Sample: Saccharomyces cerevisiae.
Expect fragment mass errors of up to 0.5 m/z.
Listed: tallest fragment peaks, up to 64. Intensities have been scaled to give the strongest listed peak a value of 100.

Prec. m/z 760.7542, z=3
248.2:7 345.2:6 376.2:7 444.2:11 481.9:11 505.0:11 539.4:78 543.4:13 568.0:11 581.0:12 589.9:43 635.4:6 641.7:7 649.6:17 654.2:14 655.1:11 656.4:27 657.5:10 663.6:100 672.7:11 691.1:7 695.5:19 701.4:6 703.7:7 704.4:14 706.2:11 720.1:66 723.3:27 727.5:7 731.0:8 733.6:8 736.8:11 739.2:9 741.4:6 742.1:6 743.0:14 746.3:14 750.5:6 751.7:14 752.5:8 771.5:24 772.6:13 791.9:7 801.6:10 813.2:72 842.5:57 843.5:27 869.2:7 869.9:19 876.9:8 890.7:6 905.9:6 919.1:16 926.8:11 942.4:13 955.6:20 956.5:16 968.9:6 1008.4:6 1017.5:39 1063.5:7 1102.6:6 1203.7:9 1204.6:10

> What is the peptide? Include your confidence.
[TMT6plex]-NPGGTK[GG]RVTALADS[Phospho]LK[TMT6plex]
Estimated probability: 0.98

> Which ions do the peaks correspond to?
376.2 is y1; 656.4 is y3 or b5; 663.6 is b10²⁺; 720.1 is b11²⁺; 771.5 is y4; 772.6 is y4 M+1; 813.2 is y11²⁺ or b13²⁺; 842.5 is y5; 843.5 is y5 M+1; 955.6 is y6; 968.9 is y15²⁺